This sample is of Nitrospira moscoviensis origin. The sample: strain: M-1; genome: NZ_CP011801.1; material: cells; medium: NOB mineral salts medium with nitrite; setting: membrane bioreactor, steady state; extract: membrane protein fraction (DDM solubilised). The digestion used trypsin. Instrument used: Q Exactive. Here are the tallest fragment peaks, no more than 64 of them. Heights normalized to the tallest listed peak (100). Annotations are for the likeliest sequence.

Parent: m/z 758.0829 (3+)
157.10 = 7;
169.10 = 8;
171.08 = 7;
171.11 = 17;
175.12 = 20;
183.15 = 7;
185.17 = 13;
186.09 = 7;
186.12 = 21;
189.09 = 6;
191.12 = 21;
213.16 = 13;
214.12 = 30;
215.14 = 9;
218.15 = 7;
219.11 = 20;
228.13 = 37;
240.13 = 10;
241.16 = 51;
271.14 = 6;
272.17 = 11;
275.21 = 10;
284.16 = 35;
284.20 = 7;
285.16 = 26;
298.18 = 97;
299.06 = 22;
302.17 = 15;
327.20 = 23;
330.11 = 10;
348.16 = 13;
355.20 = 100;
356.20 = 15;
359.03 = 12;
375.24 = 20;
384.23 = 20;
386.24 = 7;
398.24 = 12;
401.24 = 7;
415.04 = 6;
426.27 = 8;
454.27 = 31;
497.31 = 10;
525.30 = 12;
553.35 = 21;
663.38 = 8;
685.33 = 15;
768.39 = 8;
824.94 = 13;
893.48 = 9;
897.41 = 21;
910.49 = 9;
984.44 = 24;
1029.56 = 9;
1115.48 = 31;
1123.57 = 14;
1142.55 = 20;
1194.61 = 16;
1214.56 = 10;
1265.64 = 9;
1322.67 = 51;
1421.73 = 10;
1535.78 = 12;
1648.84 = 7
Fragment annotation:
ion	m/z
internal VG	157.10
internal VA	171.11
internal NV-CO	186.12
a2	213.16
internal NV	214.12
internal IN	228.13
b2	241.16
internal NVG	271.14
y2	275.21
internal AVI	284.20
internal GGVA	285.16
b3	298.18
a4	327.20
b4	355.20
internal INVG	384.23
y3-H2O	386.24
internal AVIN	398.24
a5	426.27
b5	454.27
a6	497.31
b6	525.30
y5	663.38
y14^2	768.39
y15^2	824.94
y7	893.48
y9	1123.57
y10	1194.61
y11	1265.64
y12	1322.67
y13	1421.73
y14	1535.78
Proposed peptides:
#1 (+27.99)-IVGGVAVINVGAATETEMKEKK, high
Modifications: formylation on the N-terminus | Elemental formula: C98H170N26O33S | Calculated monoisotopic mass: 2271.2144 Da | Share of listed intensity explained: 60% | Cleavages seen: 15 of 21 | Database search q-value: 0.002 | Protein match: Chaperonin GroEL (groEL, A0A0K2G9S5) | Position in protein: 371-392 | Order not shown by the fragments: I1-V2, T14-E15, T16-E17, M18-E20